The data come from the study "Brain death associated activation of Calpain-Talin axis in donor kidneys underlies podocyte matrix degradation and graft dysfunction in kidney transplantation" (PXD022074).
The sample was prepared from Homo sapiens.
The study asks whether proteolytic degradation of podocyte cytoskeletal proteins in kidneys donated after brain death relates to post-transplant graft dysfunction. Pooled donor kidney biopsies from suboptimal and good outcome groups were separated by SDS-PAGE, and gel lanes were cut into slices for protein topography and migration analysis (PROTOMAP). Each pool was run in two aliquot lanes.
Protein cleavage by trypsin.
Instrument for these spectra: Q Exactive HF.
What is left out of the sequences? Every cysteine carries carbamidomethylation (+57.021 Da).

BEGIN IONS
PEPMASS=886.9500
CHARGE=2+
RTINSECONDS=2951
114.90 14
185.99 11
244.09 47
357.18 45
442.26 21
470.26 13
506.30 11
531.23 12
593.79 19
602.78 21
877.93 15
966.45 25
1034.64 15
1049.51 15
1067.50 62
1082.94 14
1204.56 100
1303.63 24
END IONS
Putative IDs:
1. GGELLVHTGFLGSSQDR (0.90)
Mods: none | Molecular formula: C76H121N23O26 | Precursor error: +0.1 ppm | Matched intensity: 84% | From protein: Type-1 angiotensin II receptor-associated protein (AGTRAP, Q6RW13) | Position in protein: 114-130 | Taxon: Homo sapiens | Measured neutral mass: 1771.885 Da
Assignments:
mz,ion
966.45,y_9
1067.50,y_10
1204.56,y_11
602.78,y_11++
1303.63,y_12
244.09,b_3
357.18,b_4
470.26,b_5
1049.51,y_10-H2O
593.79,y_11-H2O++
442.26,a_5
877.93,p-H2O++